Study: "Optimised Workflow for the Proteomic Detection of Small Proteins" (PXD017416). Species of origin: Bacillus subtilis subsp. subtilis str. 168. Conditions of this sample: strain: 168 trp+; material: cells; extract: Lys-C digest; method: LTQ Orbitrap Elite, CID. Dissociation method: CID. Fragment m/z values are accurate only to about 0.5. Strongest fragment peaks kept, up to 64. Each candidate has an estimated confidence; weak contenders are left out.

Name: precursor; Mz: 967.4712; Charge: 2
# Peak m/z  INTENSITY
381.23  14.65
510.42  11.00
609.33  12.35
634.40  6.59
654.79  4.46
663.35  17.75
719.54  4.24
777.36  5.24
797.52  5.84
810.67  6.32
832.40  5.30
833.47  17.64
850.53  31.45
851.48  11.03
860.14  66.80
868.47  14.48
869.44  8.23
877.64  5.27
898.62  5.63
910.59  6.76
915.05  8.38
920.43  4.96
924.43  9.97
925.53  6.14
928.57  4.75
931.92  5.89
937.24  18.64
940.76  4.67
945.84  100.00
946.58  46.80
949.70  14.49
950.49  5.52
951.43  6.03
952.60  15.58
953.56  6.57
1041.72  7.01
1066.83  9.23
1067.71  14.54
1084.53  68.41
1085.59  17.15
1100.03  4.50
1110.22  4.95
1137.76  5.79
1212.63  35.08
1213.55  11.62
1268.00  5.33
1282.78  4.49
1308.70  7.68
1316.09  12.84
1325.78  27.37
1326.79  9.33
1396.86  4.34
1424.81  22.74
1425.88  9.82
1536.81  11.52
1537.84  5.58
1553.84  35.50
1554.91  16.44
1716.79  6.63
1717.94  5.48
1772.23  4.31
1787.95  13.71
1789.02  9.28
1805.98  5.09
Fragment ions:
- 381.23: y3+ +YAK
- 510.42: y4+ +E
- 609.33: y5+ +V
- 850.53: y7+ +QI
- 1137.76: y10+ +ATD
- 810.67: y13++ +YRY
- 860.14: y14++ +V
- 634.40: b5+
- 797.52: b6+ +Y
- 868.47: b7+ +A
- 1084.53: b9+ +TD
- 1212.63: b10+ +Q
- 1325.78: b11+ +I
- 663.35: b11++
- 1424.81: b12+ +V
- 1553.84: b13+ +E
- 1716.79: b14+ +Y
- 1787.95: b15+ +A
- 833.47: y7-NH3+
- 1282.78: y11-H2O+
- 951.43: b8-H2O+
- 952.60: b8-NH3+
- 1308.70: b11-NH3+
- 1536.81: b13-NH3+
- 1396.86: a12+
- 869.44: b7+ iso1
- 953.56: b8-NH3+ iso1
- 1085.59: b9+ iso1
- 1213.55: b10+ iso1
- 1326.79: b11+ iso1
- 1425.88: b12+ iso1
- 1537.84: b13-NH3+ iso1
- 1554.91: b13+ iso1
- 1717.94: b14+ iso1
- 1789.02: b15+ iso1
ID: [+43.0058]-GDVYRYATDQIVEYAK [very likely]
Mods: carbamylation on the N-terminus
Elemental formula: C86H128N22O29
Calculated monoisotopic mass: 1932.9218 Da
Matched intensity: 62%
Cleavages seen: 12 of 15
Protein match: Adenine phosphoribosyltransferase (apt, O34443)
Precursor neutral mass: 1932.928 Da
Residues whose order the peaks leave open: G1-D2, Y4-R5, T8-D9